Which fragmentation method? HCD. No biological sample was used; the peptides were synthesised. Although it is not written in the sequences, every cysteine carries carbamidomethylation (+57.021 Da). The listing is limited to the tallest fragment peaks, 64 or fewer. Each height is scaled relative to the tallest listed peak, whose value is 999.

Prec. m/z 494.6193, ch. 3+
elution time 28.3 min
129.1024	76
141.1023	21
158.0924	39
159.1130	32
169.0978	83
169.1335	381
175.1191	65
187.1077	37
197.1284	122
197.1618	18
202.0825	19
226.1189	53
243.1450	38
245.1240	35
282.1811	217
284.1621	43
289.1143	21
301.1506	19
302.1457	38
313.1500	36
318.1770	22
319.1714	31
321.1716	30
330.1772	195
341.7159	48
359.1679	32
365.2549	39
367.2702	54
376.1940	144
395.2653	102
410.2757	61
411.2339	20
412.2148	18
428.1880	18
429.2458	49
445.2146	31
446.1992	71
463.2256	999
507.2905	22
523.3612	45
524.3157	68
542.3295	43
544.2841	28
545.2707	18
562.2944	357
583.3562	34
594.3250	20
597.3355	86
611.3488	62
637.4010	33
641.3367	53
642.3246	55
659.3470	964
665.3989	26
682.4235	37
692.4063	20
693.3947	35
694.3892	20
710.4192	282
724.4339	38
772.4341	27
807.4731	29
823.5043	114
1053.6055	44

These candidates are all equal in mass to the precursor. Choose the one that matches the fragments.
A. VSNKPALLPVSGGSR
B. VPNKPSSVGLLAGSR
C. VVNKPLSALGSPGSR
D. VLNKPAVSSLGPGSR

A, i.e. VSNKPALLPVSGGSR. Count of matched b and y ions: 15 for A, 3 for B, 2 for C and 2 for D.

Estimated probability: 0.99
Ion assignments:
y1	175.1191
y3	319.1714
y4	376.1940
y5	463.2256
y6	562.2944
y7	659.3470
y7^2	330.1772
y8	772.4341
y11	1053.6055
b2	187.1077
b3	301.1506
b4	429.2458
b6	597.3355
b7	710.4192
b8	823.5043
y1-NH3	158.0924
y2-NH3	245.1240
y3-NH3	302.1457
y4-NH3	359.1679
y5-H2O	445.2146
y5-NH3	446.1992
y6-H2O	544.2841
y6-NH3	545.2707
y7-H2O	641.3367
y7-NH3	642.3246
y7-H2O^2	321.1716
b2-H2O	169.0978
b4-H2O	411.2339
b4-NH3	412.2148
b7-H2O	692.4063
b7-NH3	693.3947
a2	159.1130
a7	682.4235
internal-PV-CO	169.1335
internal-PV	197.1284
internal-SN	202.0825
internal-NK	243.1450
internal-PAL	282.1811
internal-PVS	284.1621
internal-SGGS	289.1143
internal-PALL	395.2653
internal-KPAL	410.2757